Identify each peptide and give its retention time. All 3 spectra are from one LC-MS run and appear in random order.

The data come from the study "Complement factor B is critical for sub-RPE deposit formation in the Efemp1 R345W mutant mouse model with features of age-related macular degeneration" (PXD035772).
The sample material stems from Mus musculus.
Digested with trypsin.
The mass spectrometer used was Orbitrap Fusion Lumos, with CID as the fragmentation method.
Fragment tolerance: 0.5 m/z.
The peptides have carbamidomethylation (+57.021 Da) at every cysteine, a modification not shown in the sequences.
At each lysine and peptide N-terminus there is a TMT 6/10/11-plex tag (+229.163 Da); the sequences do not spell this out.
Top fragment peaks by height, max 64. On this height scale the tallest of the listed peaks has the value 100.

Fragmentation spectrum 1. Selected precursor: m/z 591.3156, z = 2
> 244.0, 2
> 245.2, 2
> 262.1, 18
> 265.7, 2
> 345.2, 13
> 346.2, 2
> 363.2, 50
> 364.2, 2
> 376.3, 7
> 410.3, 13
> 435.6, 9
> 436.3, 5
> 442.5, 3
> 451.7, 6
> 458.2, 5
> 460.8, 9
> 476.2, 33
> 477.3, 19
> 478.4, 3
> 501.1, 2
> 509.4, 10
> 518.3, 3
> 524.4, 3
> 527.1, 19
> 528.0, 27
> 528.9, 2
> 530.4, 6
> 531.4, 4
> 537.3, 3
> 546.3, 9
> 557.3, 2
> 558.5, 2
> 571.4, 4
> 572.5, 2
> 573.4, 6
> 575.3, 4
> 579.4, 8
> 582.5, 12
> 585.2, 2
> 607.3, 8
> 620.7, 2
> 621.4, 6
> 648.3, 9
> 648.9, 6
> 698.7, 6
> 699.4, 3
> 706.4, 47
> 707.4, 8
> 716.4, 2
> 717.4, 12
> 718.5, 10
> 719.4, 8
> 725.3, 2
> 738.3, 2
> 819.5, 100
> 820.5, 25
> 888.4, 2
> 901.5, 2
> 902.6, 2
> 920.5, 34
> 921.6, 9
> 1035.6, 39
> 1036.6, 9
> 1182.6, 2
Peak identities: 262.1 = y2, 363.2 = y3, 476.2 = y4, 575.3 = y5, 738.3 = y6, 345.2 = b1, 607.3 = b3, 706.4 = b4, 819.5 = b5, 920.5 = b6, 1035.6 = b7, 244.0 = y2-H2O, 458.2 = y4-H2O, 557.3 = y5-H2O, 902.6 = b6-H2O, 579.4 = a3, 582.5 = parent-H2O++, 364.2 = y3 isotope, 707.4 = b4 isotope, 820.5 = b5 isotope, 921.6 = b6 isotope, 1036.6 = b7 isotope
Proposed peptide: DVYVITDQ
Confidence: firm
Other contenders: nothing close
RT: 117.7 min

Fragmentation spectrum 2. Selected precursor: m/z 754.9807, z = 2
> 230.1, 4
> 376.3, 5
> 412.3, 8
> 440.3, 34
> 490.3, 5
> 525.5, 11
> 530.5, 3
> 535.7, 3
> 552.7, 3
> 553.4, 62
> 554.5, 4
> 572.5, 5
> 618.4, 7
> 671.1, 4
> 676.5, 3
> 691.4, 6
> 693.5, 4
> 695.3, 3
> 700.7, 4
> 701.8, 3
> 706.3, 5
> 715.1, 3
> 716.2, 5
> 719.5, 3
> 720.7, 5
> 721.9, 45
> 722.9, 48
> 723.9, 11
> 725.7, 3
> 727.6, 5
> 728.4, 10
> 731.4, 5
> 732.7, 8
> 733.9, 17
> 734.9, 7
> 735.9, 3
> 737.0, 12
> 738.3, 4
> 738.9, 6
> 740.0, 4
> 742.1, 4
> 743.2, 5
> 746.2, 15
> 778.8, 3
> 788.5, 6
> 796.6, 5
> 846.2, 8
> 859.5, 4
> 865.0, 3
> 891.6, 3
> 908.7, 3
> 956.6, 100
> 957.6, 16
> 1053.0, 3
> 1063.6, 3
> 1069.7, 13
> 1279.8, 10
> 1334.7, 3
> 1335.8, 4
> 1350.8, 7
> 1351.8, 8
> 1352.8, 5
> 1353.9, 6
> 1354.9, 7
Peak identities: 376.3 = y1, 490.3 = y2, 618.4 = y3, 731.4 = y4, 788.5 = y5, 859.5 = y6, 956.6 = y7, 1069.7 = y8, 440.3 = b2, 553.4 = b3, 891.6 = b7, 412.3 = a2, 525.5 = a3, 746.2 = parent-H2O++, 554.5 = b3 isotope, 957.6 = y7 isotope
Proposed peptide: PLLPAGIQNK
Confidence: firm
Other contenders: nothing close
RT: 141.2 min

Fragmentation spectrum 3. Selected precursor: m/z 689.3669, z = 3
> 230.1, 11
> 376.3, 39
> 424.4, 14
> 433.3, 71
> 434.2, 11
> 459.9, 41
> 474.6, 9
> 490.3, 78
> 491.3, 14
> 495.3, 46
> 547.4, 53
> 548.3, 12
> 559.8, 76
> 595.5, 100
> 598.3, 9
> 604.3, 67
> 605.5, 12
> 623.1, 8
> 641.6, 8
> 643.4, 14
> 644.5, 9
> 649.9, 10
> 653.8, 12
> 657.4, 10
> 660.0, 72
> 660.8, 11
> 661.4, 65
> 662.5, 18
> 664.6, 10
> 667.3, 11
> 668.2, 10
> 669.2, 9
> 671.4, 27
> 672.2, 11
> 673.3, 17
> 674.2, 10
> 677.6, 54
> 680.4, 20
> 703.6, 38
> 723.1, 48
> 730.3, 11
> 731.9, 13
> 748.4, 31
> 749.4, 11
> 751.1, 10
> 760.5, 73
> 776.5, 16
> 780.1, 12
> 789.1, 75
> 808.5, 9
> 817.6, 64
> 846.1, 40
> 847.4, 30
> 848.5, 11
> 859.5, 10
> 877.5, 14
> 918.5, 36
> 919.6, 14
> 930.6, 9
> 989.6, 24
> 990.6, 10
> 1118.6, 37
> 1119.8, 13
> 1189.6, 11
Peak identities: 376.3 = y1, 433.3 = y2, 547.4 = y4, 604.3 = y5, 661.4 = y6, 748.4 = y7, 877.5 = y8, 776.5 = b6, 847.4 = b7, 918.5 = b8, 989.6 = b9, 495.3 = b9++, 1118.6 = b10, 559.8 = b10++, 1189.6 = b11, 595.5 = b11++, 660.0 = b12++, 703.6 = b13++, 731.9 = b14++, 760.5 = b15++, 817.6 = b17++, 846.1 = b18++, 643.4 = y6-H2O, 723.1 = b14-H2O++, 808.5 = b17-H2O++, 490.3 = y3 or b2, 780.1 = b16-H2O++ or y17-H2O++, 789.1 = y17++ or b16++, 434.2 = y2 isotope, 548.3 = y4 isotope, 605.5 = y5 isotope, 662.5 = y6 isotope, 749.4 = y7 isotope, 848.5 = b7 isotope, 919.6 = b8 isotope, 990.6 = b9 isotope, 1119.8 = b10 isotope
Proposed peptide: LFSGAAAAAEAESGGGGGK
Confidence: firm
Other contenders: nothing close
RT: 139.4 min